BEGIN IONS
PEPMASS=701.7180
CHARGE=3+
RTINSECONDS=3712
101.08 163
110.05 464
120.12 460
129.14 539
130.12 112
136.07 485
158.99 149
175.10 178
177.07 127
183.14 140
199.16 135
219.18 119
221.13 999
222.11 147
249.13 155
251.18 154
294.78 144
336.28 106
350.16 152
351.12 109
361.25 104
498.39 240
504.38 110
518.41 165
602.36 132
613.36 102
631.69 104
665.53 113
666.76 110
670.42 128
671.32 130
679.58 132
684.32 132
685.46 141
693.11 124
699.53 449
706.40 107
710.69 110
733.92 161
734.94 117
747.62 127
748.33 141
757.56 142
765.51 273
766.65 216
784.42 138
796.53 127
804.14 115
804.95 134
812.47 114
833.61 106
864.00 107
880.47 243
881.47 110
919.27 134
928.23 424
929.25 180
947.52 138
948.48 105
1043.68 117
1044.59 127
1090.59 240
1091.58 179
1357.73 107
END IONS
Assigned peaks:
361.25: y3+
498.39: y4+
765.51: y7+
880.47: y8+
1043.68: y9+
928.23: y16++
249.13: b2+
947.52: b8+
129.14: y1-H2O+
221.13: a2+
110.05: H immonium
120.12: F immonium
136.07: Y immonium
881.47: y8+ iso1
948.48: b8+ iso1
Possible identities:
  TFPIRGFQIYDGPIHLTK, confident
Monoisotopic mass: 2102.1313 Da
Error: +0.4 ppm
Bonds covered: 7 of 17
Residues the ladder does not order: T1-F2, P3-Q8, G12-I14, L16-K18

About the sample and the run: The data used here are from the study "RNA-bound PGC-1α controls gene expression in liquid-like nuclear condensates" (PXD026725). Sample from Mus musculus. The proteins underwent trypsin digestion. Fragment tolerance: 0.5 m/z.